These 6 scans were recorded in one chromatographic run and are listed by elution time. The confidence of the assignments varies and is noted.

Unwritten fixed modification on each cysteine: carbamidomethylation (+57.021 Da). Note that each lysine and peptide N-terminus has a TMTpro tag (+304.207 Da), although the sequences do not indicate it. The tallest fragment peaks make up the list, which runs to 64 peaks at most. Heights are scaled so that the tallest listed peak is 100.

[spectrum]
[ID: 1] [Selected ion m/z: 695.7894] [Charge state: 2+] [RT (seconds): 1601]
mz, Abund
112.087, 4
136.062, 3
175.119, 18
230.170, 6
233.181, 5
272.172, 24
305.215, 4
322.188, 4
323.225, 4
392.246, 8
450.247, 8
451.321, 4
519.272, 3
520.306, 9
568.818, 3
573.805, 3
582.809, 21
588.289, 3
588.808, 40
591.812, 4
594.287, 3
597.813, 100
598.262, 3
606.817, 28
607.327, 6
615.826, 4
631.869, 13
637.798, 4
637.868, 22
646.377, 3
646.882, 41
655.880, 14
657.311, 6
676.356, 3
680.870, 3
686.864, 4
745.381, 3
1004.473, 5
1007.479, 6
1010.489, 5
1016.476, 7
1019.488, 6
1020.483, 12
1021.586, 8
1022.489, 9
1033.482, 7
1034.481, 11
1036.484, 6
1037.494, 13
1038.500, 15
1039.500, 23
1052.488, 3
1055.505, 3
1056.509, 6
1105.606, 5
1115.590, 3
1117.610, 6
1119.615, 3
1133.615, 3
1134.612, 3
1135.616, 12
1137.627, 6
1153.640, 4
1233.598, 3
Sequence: SQSS(ph)S(ph)QFR, probability 75%; alternatively SQS(ph)SS(ph)QFR, probability 10%
Same sequence; the site is what is uncertain.
Fragment annotation (first sequence): 175.119 = y1 | 322.188 = y2 | 450.247 = y3 | 392.246 = b1 | 520.306 = b2 | 519.272 = y4-H3PO4 | 676.356 = b4-H3PO4 | 112.087 = immonium R-NH3 | 305.215 = intact tag

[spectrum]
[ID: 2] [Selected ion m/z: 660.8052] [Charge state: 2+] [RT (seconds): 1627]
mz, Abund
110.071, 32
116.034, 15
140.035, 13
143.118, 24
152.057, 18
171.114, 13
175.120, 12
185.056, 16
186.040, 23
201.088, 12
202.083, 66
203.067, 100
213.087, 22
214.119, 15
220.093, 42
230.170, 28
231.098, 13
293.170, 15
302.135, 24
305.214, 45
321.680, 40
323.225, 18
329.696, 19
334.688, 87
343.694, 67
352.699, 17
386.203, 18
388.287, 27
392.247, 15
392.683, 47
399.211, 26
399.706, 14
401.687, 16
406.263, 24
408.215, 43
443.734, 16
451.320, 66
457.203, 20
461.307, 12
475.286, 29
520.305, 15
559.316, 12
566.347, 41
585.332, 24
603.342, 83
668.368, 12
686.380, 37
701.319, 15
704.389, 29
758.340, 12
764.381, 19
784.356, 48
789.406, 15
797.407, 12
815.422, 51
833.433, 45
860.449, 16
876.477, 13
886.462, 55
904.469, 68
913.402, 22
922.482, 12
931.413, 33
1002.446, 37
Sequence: TS(ph)QTEAVNS, probability 99%
Calculated mass: 1319.5931 Da | Intensity explained: 37% | Backbone bonds with an ion: 5 of 8
Fragment annotation: 220.093 = y2 | 406.263 = b1 | 701.319 = b3 | 931.413 = b5 | 1002.446 = b6 | 202.083 = y2-H2O | 203.067 = y2-NH3 | 302.135 = y3-NH3 | 475.286 = b2-H3PO4 | 603.342 = b3-H3PO4 | 704.389 = b4-H3PO4 | 784.356 = b4-H2O | 833.433 = b5-H3PO4 | 913.402 = b5-H2O | 904.469 = b6-H3PO4 | 305.214 = intact tag

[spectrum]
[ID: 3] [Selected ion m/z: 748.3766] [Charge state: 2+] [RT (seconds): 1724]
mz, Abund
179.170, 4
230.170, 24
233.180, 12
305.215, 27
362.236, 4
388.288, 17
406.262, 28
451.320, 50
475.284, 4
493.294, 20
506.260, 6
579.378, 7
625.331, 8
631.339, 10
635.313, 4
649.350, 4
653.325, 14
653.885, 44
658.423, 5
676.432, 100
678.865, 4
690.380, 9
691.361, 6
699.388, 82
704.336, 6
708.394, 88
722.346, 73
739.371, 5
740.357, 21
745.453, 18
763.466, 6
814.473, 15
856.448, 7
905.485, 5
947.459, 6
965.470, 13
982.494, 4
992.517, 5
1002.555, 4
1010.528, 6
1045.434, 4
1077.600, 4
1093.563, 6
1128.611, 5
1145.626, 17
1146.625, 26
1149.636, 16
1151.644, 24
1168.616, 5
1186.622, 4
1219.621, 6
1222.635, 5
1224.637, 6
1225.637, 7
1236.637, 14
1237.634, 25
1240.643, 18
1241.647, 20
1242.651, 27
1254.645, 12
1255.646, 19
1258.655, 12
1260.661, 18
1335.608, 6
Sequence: TSCS(ph)PQK, probability 99%
Calculated mass: 1494.7399 Da | Intensity explained: 43% | Backbone bonds with an ion: 6 of 6
Fragment annotation: 451.320 = y1 | 579.378 = y2 | 676.432 = y3 | 406.262 = b1 | 493.294 = b2 | 653.325 = b3 | 1045.434 = b6 | 658.423 = y3-H2O | 745.453 = y4-H3PO4 | 905.485 = y5-H3PO4 | 992.517 = y6-H3PO4 | 475.284 = b2-H2O | 635.313 = b3-H2O | 722.346 = b4-H3PO4 | 947.459 = b6-H3PO4 | 625.331 = a3 | 699.388 = precursor-H3PO4(2+) | 739.371 = precursor-H2O(2+) | 305.215 = intact tag

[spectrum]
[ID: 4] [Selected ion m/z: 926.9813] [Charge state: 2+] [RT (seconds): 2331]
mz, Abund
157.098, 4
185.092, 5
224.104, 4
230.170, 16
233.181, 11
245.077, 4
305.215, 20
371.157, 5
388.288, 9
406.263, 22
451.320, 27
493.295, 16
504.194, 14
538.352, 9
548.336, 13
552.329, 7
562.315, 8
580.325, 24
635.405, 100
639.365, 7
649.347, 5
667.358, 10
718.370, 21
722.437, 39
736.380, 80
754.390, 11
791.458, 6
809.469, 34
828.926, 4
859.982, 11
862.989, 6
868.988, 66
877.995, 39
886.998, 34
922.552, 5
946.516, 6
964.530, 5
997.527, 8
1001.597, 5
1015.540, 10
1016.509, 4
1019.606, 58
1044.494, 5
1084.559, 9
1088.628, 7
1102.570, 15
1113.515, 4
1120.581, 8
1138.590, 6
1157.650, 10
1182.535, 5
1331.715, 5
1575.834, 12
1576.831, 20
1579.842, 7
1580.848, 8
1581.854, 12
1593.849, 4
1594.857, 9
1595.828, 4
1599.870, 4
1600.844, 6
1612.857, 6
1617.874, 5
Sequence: TSSSS(ph)PLSSPSK, probability 99%
Calculated mass: 1851.9476 Da | Intensity explained: 58% | Backbone bonds with an ion: 11 of 11
Fragment annotation: 451.320 = y1 | 538.352 = y2 | 635.405 = y3 | 722.437 = y4 | 809.469 = y5 | 922.552 = y6 | 1019.606 = y7 | 406.263 = b1 | 493.295 = b2 | 580.325 = b3 | 667.358 = b4 | 1044.494 = b7 | 791.458 = y5-H2O | 1001.597 = y7-H2O | 1088.628 = y8-H3PO4 | 562.315 = b3-H2O | 649.347 = b4-H2O | 736.380 = b5-H3PO4 | 946.516 = b7-H3PO4 | 1113.515 = b8-H2O | 1120.581 = b9-H3PO4 | 552.329 = a3 | 639.365 = a4 | 877.995 = precursor-H3PO4(2+) | 157.098 = int(SP-CO) | 185.092 = int(SP) | 305.215 = intact tag

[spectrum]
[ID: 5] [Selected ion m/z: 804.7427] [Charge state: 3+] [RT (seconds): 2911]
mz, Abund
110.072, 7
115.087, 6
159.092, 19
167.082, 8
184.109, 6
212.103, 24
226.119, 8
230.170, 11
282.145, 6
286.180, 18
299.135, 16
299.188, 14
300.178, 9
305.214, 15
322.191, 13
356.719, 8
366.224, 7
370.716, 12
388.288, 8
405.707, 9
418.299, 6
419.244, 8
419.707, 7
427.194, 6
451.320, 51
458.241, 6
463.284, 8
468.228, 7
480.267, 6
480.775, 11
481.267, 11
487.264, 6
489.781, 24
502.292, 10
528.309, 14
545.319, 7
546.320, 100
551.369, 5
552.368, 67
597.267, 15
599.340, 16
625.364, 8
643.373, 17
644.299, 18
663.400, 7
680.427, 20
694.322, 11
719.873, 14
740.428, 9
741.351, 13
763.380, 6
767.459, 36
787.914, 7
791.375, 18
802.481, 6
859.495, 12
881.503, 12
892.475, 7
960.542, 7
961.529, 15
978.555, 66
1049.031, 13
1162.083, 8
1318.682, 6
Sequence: GTT(ph)PPPPSWEPNSQTK, probability 98%
Calculated mass: 2411.2019 Da | Intensity explained: 66% | Backbone bonds with an ion: 10 of 15
Fragment annotation: 451.320 = y1 | 552.368 = y2 | 680.427 = y3 | 767.459 = y4 | 881.503 = y5 | 978.555 = y6 | 489.781 = y6(2+) | 787.914 = y11(2+) | 463.284 = b2 | 644.299 = b3 | 741.351 = b4 | 663.400 = y3-NH3 | 960.542 = y6-H2O | 961.529 = y6-NH3 | 480.775 = y6-H2O(2+) | 481.267 = y6-NH3(2+) | 546.320 = b3-H3PO4 | 643.373 = b4-H3PO4 | 740.428 = b5-H3PO4 | 184.109 = int(PN-CO) | 212.103 = int(PN) | 282.145 = int(PPS) | 299.135 = int(PNS) | 427.194 = int(PNSQ) | 468.228 = int(PPSW) | 597.267 = int(PPSWE) | 694.322 = int(PPPSWE) | 159.092 = immonium W | 305.214 = intact tag

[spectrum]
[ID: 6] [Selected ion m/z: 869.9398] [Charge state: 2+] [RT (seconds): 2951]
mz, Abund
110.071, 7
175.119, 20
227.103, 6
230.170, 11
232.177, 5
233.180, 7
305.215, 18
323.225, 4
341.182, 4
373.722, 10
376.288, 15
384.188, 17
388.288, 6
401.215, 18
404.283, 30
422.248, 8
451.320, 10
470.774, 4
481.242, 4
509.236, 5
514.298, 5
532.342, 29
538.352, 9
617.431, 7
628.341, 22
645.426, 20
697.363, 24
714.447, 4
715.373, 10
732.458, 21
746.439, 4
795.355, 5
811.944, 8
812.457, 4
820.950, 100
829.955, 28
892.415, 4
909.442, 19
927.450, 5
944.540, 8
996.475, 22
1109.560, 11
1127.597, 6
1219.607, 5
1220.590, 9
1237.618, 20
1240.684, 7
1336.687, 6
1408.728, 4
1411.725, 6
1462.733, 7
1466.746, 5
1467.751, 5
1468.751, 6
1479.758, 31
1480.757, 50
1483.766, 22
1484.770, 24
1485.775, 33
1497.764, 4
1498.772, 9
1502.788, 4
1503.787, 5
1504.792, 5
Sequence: VQISPDS(ph)GGLPER, probability 98%
Calculated mass: 1737.8623 Da | Intensity explained: 53% | Backbone bonds with an ion: 9 of 12
Fragment annotation: 175.119 = y1 | 401.215 = y3 | 514.298 = y4 | 628.341 = y6 | 404.283 = b1 | 532.342 = b2 | 645.426 = b3 | 732.458 = b4 | 944.540 = b6 | 384.188 = y3-NH3 | 697.363 = y7-H3PO4 | 909.442 = y9-H3PO4 | 996.475 = y10-H3PO4 | 1109.560 = y11-H3PO4 | 1237.618 = y12-H3PO4 | 714.447 = b4-H2O | 1127.597 = b9-H3PO4 | 1240.684 = b10-H3PO4 | 376.288 = a1 | 617.431 = a3 | 820.950 = precursor-H3PO4(2+) | 227.103 = int(PE) | 305.215 = intact tag

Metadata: The sample analysed here came from Homo sapiens. CSK lysis, reduction/alkylation, LysC/trypsin digestion, TMTpro 16plex labelling, pooling, high pH reversed-phase fractionation, Fe-NTA phosphopeptide enrichment; nanoLC on Aurora C18, 100 min gradient, Orbitrap Exploris 480 turboTMTpro, HCD. Sample details: strain: HEC-50B; material: cells; time: 12 days culture; extract: phosphopeptides (Fe-NTA enrichment); mixed conditions: wild type and MAPK14 knockout, 2D monolayer and 3D spheroid; fraction: 3. Protein cleavage by trypsin. Mass spectrometer Orbitrap Exploris 480, fragmentation HCD.